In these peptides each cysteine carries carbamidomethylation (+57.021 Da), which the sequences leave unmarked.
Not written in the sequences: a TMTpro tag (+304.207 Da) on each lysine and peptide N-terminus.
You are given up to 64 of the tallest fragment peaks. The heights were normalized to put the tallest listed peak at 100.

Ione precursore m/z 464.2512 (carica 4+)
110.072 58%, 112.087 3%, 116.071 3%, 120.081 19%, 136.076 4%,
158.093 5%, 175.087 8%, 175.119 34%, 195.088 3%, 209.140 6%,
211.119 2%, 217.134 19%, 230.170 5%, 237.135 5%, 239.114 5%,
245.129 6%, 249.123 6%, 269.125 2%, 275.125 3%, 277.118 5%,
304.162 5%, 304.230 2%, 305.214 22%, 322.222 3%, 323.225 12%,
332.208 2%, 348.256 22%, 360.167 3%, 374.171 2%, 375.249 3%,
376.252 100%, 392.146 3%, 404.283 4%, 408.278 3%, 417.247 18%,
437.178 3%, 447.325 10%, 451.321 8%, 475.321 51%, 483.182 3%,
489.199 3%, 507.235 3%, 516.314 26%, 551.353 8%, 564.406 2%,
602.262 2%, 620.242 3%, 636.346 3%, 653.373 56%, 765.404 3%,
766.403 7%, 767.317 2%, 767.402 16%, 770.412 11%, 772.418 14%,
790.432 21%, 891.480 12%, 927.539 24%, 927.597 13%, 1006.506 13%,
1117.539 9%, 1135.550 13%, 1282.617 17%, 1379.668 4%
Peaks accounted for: 110.07 immonium H, 112.09 immonium R-NH3, 120.08 immonium F, 158.09 y1-NH3, 175.12 y1, 209.14 int(HV-CO), 211.12 int(TH-CO), 217.13 int(PF-CO), 237.14 int(HV), 239.11 int(TH), 245.13 int(PF), 249.12 int(FE-CO), 275.13 int(HH), 277.12 int(FE), 304.16 y2, 305.21 intact tag, 348.26 a1, 374.17 int(PFE), 376.25 b1, 392.15 int(FED), 417.25 y3, 447.33 a2, 475.32 b2, 483.18 int(EDTH), 489.20 int(PFED), 516.31 y4, 636.35 y5-NH3, 653.37 y5, 772.42 y6-H2O, 790.43 y6, 891.48 y7, 1006.51 y8, 1117.54 y9-H2O, 1135.55 y9, 1282.62 y10, 1379.67 y11
Candidate peptides:
- AVPFEDTHHVLER (firm, 99%)
Theoretical neutral mass: 1852.9756 Da; Mass error: +0.0 ppm; Intensity explained: 79%; Source protein: Cardiomyopathy-associated protein 5 (CMYA5, Q8N3K9); Observed mass: 1852.976 Da; Termini: one end was not made by the enzyme; Stretches of unproven order: none

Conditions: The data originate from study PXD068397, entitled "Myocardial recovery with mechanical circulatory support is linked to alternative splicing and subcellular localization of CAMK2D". Species: Homo sapiens. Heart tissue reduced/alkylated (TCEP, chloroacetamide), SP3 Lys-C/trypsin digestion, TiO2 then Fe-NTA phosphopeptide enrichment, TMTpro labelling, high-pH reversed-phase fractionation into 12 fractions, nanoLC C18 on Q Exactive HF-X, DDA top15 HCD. The sample was digested using trypsin. Analysis was carried out on Q Exactive HF-X. The peak lists were processed by MaxQuant, which moves fragments of known charge to their 1+ m/z.